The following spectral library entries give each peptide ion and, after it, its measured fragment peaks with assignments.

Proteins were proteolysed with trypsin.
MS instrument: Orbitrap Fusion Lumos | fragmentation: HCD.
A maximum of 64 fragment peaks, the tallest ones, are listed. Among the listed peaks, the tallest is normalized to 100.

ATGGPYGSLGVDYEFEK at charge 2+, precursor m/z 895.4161
{145.097, 7} <a2>
{147.112, 13} <y1>
{155.081, 9} <b2-H2O>
{173.091, 5} <b2>
{178.258, 13}
{178.269, 28}
{212.102, 16} <b3-H2O>
{233.128, 38} <int PY-CO>
{258.144, 10} <y2-H2O>
{261.122, 8} <int PY>
{269.123, 4} <b4-H2O>
{276.155, 13} <y2>
{277.116, 3} <int EF>
{287.134, 12} <b4>
{290.149, 5}
{293.111, 4} <int YE>
{318.143, 18} <int GPY>
{347.170, 14}
{375.165, 6} <int GGPY>
{384.187, 4} <b5>
{387.166, 7}
{404.192, 5}
{405.176, 13} <int PYGS>
{408.138, 6} <int DYE>
{413.182, 3}
{423.223, 31} <y3>
{432.187, 4}
{448.218, 3}
{458.203, 4}
{500.249, 5}
{515.224, 6}
{519.215, 4}
{519.256, 10} <a6>
{529.240, 8} <b6-H2O>
{534.254, 5} <y4-H2O>
{547.249, 7} <b6>
{552.265, 21} <y4>
{557.272, 4}
{604.269, 4} <b7>
{614.290, 5}
{673.291, 8} <b8-H2O>
{715.328, 38} <y5>
{743.350, 6} <y13-H2O(2+)>
{752.351, 35} <y13(2+)>
{771.851, 3} <y14-H2O(2+)>
{780.862, 6} <y14(2+)>
{786.372, 6} <b9-H2O>
{813.343, 3}
{821.367, 4}
{830.353, 42} <y6>
{886.915, 4}
{929.423, 15} <y7>
{968.433, 5} <y8-H2O>
{986.443, 98} <y8>
{1099.527, 44} <y9>
{1168.547, 4} <y10-H2O>
{1186.559, 46} <y10>
{1225.568, 9} <y11-H2O>
{1243.579, 100} <y11>
{1388.636, 3} <y12-H2O>
{1406.641, 24} <y12>
{1503.695, 21} <y13>
{1560.721, 4} <y14>
{1617.740, 10} <y15>
Est. probability: 99%

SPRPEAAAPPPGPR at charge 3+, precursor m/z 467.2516
{126.055, 3}
{129.102, 11}
{130.065, 4}
{141.102, 3}
{143.117, 5}
{147.112, 6}
{159.112, 6}
{175.118, 8} <y1>
{178.258, 3}
{178.268, 12}
{183.112, 7}
{187.108, 3}
{195.112, 3} <int PP>
{199.180, 55}
{203.102, 12}
{213.626, 5} <y4(2+)>
{215.139, 5}
{221.128, 3}
{227.175, 16}
{231.097, 6}
{235.107, 6}
{243.133, 3}
{246.181, 4}
{262.152, 29} <y5(2+)>
{310.678, 41} <y6(2+)>
{341.190, 5} <b3>
{355.185, 4} <b7(2+)>
{372.836, 4}
{373.844, 4}
{390.702, 3} <b8(2+)>
{391.194, 5}
{408.711, 3}
{409.217, 4} <y4-NH3>
{426.245, 27} <y4>
{429.660, 4}
{435.660, 4}
{444.665, 8}
{462.254, 6}
{523.297, 42} <y5>
{567.286, 5} <b5>
{569.312, 4}
{571.256, 7}
{575.337, 6}
{577.256, 36}
{620.349, 49} <y6>
{638.323, 18} <b6>
{670.362, 3}
{681.364, 9} <a7>
{684.340, 5}
{686.367, 3}
{688.286, 13}
{691.389, 3} <y7>
{704.380, 21}
{706.226, 3}
{706.297, 100}
{709.360, 35} <b7>
{722.390, 3}
{752.402, 19} <a8>
{761.373, 3}
{762.380, 10} <b8-H2O>
{780.396, 49} <b8>
{785.384, 3}
{819.381, 19}
{833.420, 5}
Est. probability: 99%

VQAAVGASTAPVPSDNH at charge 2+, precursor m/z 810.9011
{134.583, 4}
{135.529, 5}
{136.739, 4}
{137.250, 5}
{155.537, 5}
{158.750, 5}
{178.259, 25}
{178.269, 46}
{181.305, 5}
{186.123, 5}
{211.107, 6} <b2-NH3>
{211.948, 5}
{228.134, 29} <b2>
{253.092, 7} <y2-NH3>
{271.140, 9} <int QAA>
{295.829, 6}
{299.171, 42} <b3>
{353.181, 9} <b4-NH3>
{370.208, 38} <b4>
{410.202, 9}
{414.162, 7} <int PSDN>
{441.282, 8} <a5>
{444.469, 7}
{469.276, 17} <b5>
{552.205, 11} <y5-NH3>
{553.702, 7}
{569.231, 100} <y5>
{765.352, 51} <y7>
{836.386, 17} <y8>
{915.359, 6}
{1011.258, 7}
{1024.467, 28} <y10>
{1051.516, 8}
{1095.503, 8} <y11>
{1152.525, 49} <y12>
{1215.567, 9}
{1251.592, 22} <y13>
{1366.739, 7}
{1393.662, 9} <y15>
{1394.664, 12} <y15 M+1>
{1430.258, 6}
Est. probability: 99%